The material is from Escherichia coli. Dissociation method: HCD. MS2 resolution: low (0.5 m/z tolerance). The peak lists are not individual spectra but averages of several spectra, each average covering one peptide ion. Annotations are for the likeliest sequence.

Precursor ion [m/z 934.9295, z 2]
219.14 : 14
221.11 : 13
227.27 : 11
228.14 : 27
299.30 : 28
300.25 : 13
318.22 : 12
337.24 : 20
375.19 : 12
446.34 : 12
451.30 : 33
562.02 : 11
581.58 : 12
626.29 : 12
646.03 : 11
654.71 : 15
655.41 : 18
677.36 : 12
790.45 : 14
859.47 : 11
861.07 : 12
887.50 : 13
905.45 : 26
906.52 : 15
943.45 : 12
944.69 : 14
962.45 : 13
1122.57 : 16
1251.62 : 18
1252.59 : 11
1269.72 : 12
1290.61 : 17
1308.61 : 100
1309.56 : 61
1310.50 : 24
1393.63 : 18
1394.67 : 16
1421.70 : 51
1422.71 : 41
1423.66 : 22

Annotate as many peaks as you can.
221.11: y2; 451.30: b4; 677.36: b6; 790.45: b7; 905.45: b8; 962.45: b9; 1122.57: b10; 562.02: b10(2+); 1251.62: b11; 626.29: b11(2+); 1308.61: b12; 1421.70: b13; 318.22: y3-17; 887.50: b8-18; 1290.61: b12-18; 906.52: b8 iso1; 1252.59: b11 iso1; 1309.56: b12 iso1; 1422.71: b13 iso1

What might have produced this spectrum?
EALHPEIDGC[Carbamidomethyl]EGILNAM
Estimated confidence: 99%
Alternative assignments: none close

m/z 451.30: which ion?
The ion b4 accounts for m/z 451.30: the first 4 residues (EALH), charge 1+.